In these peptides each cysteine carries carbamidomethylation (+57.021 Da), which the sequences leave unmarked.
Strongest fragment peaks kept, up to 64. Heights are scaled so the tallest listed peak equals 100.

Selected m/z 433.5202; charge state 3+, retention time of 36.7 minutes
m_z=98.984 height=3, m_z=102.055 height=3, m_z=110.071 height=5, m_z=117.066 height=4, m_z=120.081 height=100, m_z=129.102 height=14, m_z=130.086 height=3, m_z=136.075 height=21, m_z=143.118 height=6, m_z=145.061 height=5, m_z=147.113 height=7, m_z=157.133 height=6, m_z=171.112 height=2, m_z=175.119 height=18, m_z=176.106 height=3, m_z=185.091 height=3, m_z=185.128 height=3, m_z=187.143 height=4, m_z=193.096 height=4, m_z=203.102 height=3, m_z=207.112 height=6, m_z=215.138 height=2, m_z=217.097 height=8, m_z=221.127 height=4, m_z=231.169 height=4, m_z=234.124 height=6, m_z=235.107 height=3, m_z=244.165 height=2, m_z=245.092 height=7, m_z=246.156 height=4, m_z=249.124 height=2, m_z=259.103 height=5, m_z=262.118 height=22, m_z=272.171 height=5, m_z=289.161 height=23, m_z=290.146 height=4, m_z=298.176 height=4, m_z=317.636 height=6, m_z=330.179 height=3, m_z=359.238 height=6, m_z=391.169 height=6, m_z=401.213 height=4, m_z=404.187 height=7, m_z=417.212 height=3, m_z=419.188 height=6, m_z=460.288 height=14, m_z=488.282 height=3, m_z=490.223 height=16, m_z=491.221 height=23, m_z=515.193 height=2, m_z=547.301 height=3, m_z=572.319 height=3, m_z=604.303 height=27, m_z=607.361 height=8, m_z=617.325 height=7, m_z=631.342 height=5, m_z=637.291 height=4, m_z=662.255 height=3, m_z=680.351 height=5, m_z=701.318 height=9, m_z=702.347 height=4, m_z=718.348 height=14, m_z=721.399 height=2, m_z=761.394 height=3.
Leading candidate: TEHM[Oxidation]FFDEAR (good)
Chemical formula: C56H79N15O19S
Theoretical neutral mass: 1297.5397 Da
Precursor error: -0.7 ppm
Explained intensity: 30%
Backbone bonds with an ion: 5 of 9
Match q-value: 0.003
Stretches of unproven order: T1-M4, D7-E8
Peak assignments: 102.055 is immonium E; 110.071 is immonium H; 120.081 is immonium F; 175.119 is y1; 203.102 is a2; 246.156 is y2; 490.223 is y4; 515.193 is b4; 637.291 is y5; 662.255 is b5

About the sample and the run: Proteolysis: trypsin.